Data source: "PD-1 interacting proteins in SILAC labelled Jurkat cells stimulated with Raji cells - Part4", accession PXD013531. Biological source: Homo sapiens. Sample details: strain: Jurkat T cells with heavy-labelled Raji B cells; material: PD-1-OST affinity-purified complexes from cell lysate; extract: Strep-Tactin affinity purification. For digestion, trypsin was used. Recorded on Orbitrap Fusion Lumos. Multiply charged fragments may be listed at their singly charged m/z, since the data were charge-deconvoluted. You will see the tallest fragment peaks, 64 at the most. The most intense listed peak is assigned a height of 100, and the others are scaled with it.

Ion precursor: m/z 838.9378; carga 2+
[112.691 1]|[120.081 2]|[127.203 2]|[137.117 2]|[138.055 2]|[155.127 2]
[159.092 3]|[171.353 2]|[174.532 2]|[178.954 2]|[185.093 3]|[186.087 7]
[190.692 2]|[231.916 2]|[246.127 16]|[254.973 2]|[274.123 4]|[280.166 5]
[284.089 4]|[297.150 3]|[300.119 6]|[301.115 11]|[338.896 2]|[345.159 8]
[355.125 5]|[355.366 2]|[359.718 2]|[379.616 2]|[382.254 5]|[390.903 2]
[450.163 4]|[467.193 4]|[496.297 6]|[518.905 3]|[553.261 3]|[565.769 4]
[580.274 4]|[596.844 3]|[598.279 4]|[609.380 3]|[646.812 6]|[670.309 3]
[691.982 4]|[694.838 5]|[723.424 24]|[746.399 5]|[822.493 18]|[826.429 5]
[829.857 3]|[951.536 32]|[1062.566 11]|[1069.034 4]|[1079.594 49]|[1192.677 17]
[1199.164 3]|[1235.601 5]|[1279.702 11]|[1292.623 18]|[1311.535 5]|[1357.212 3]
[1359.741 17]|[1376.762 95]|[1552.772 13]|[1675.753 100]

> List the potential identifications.
ANDPSLQEVNLNNIK[Label:13C(6)15N(2)] [0.99]

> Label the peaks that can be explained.
y1 = 155.127 | y3 = 382.254 | y4 = 496.297 | y5 = 609.380 | y6 = 723.424 | y7 = 822.493 | y8 = 951.536 | y9 = 1079.594 | y10 = 1192.677 | y10^2+ = 596.844 | y11 = 1279.702 | y12 = 1376.762 | y13^2+ = 746.399 | b2 = 186.087 | b3 = 301.115 | b6 = 598.279 | y1-H2O = 137.117 | y9-NH3 = 1062.566 | y12-NH3 = 1359.741 | b3-NH3 = 284.089 | b5-H2O = 467.193 | b6-H2O = 580.274 | int. PS = 185.093 | int. DPS = 300.119

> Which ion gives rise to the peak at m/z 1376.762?
m/z 1376.762 corresponds to y12, i.e. the last 12 residues (PSLQEVNLNNIK), charge 1+.

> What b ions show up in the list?
b2, b3 and b6.